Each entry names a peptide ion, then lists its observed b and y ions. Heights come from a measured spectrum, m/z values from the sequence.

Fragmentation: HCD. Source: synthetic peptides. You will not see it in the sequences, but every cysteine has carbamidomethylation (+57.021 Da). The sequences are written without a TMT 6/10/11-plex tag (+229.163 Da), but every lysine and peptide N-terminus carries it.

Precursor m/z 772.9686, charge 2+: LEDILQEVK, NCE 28
343.254:0.42 "b1"
376.276:0.78 "y1"
472.297:0.30 "b2"
475.344:0.48 "y2"
587.324:1.00 "b3"
604.387:0.22 "y3"
700.408:0.26 "b4"
732.445:0.23 "y4"
813.492:0.18 "b5"
845.529:0.17 "y5"
941.551:0.06 "b6"
958.613:0.17 "y6"
1070.593:0.09 "b7"
1073.640:0.05 "y7"
1169.661:0.03 "b8"
1202.683:0.03 "y8"

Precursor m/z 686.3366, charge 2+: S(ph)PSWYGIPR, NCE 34
175.119:0.36 "y1"
272.172:0.42 "y2"
385.256:0.04 "y3"
397.169:0.72 "b1"
442.277:0.14 "y4"
605.341:0.42 "y5"
791.420:0.12 "y6"
878.452:0.09 "y7"
930.396:0.03 "b5"
975.505:1.00 "y8"
987.417:0.08 "b6"

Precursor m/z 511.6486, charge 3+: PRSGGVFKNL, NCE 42
132.102:0.27 "y1"
242.166:0.49 "b2++"
246.145:0.22 "y2"
285.682:0.09 "b3++"
314.192:0.11 "b4++"
342.703:0.47 "b5++"
392.237:0.36 "b6++"
465.772:0.47 "b7++"
483.324:0.09 "b2"
570.356:0.07 "b3"
603.403:1.00 "y3"
644.401:0.33 "b8++"
684.399:0.44 "b5"
701.422:0.11 "b9++"
750.471:0.69 "y4"
783.467:0.47 "b6"
906.561:0.07 "y6"
930.536:0.67 "b7"
963.582:0.11 "y7"
1050.615:0.18 "y8"

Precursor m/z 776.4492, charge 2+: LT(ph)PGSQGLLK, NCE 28
343.254:0.20 "b1"
376.276:0.22 "y1"
489.360:0.08 "y2"
514.819:0.02 "y8++"
524.268:0.55 "b2"
602.444:0.02 "y3"
659.465:0.08 "y4"
678.343:0.03 "b4"
787.524:0.04 "y5"
874.556:0.04 "y6"
893.433:0.01 "b6"
931.577:0.02 "y7"
1028.630:1.00 "y8"
1063.539:0.01 "b8"
1176.623:0.03 "b9"